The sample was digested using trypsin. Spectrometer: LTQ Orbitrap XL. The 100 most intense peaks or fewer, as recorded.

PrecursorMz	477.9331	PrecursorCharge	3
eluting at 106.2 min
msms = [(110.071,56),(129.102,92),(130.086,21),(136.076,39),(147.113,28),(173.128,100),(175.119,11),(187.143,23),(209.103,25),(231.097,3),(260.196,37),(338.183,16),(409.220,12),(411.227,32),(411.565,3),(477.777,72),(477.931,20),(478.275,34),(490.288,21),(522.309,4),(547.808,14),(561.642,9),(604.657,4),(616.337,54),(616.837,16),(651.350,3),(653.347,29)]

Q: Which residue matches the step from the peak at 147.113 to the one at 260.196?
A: The gap equals 113.083 and corresponds to leucine or isoleucine (L/I), which has a residue mass of 113.084.

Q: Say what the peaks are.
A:
immonium H 110.071
y1-H2O 129.102
y1-NH3 130.086
immonium Y 136.076
y1 147.113
a2 173.128
internal HA 209.103
internal TE 231.097
y2 260.196
b3 338.183
b4 409.220
y10(3+) 411.227
y10(3+) isotope 411.565
prec(3+) 477.931
y4 490.288
b5 522.309
y9(2+) 547.808
y10(2+) 616.337
y10(2+) isotope 616.837
b6 651.350
y5 653.347

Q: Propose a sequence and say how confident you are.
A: SLHALEKYTELK
Certainty: 99%